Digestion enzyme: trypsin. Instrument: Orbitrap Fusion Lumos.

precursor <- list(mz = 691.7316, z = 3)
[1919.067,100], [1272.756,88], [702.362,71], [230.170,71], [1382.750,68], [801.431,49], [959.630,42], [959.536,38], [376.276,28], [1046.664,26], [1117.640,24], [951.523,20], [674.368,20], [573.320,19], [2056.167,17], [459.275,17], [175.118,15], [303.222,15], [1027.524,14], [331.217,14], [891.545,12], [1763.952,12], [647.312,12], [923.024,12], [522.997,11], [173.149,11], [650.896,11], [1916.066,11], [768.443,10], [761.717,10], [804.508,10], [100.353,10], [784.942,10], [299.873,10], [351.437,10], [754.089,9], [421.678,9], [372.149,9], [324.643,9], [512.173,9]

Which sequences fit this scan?
1. [+229.1629]-TQNEVPESPK[+229.1629]EK[+229.1629] (prob. 99%)

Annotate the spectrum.
1272.756: y7
702.362: b4
230.170: cleaved tag
801.431: b5
959.630: y4
376.276: y1
1046.664: y5
674.368: a4
573.320: b3
459.275: b2
303.222: a1
1027.524: b7
331.217: b1
768.443: internal PESPK[+229.1629]
784.942: b10++
372.149: internal QNE